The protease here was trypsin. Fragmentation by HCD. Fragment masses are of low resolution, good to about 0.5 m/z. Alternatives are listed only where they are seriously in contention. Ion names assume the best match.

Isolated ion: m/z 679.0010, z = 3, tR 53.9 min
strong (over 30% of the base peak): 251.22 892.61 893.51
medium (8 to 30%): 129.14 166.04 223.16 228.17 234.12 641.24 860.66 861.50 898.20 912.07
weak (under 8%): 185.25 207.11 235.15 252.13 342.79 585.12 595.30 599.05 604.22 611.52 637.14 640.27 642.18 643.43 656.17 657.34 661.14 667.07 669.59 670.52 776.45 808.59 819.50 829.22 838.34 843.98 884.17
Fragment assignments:
585.12: y5
656.17: y6
643.43: y11 2+
808.59: y15 2+
843.98: y16 2+
892.61: y17 2+
641.24: y18 3+
251.22: b2
129.14: y1-H2O
234.12: b2-NH3
223.16: a2
Possible peptides:
1. LHPASGADSKDWLAGPHM[Oxidation]K isolated at M+1 | 90%
Mods: oxidation on M18 | Elemental formula: C89H136N26O27S | Calculated monoisotopic mass: 2032.9789 Da | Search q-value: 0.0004 | Order taken from the database: S5-D8, S9-L13, G15-K19